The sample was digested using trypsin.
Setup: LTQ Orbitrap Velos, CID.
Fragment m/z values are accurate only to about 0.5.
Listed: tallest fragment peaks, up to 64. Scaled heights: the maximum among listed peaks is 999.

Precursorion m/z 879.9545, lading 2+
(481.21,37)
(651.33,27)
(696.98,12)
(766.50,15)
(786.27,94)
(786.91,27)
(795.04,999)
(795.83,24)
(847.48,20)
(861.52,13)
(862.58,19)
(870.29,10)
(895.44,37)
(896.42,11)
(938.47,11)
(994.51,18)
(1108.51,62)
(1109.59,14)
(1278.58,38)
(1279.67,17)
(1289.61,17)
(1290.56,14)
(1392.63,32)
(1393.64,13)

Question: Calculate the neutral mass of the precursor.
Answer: It comes to 1757.894 Da, via (m/z − 1.00728) × 2.

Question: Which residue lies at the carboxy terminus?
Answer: K, that is, lysine.

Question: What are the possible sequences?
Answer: AVPVNGLNVEDAVNYGK (very strong)

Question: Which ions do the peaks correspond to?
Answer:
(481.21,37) none
(651.33,27) none
(696.98,12) none
(766.50,15) none
(786.27,94) y15-18^2 or y15-17^2
(786.91,27) none
(795.04,999) y15^2
(795.83,24) none
(847.48,20) b9-17
(861.52,13) none
(862.58,19) none
(870.29,10) none
(895.44,37) y8
(896.42,11) y8+i
(938.47,11) none
(994.51,18) none
(1108.51,62) none
(1109.59,14) none
(1278.58,38) none
(1279.67,17) none
(1289.61,17) none
(1290.56,14) none
(1392.63,32) none
(1393.64,13) none

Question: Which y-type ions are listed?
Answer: y8 and y15.

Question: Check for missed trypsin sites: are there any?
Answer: No missed sites.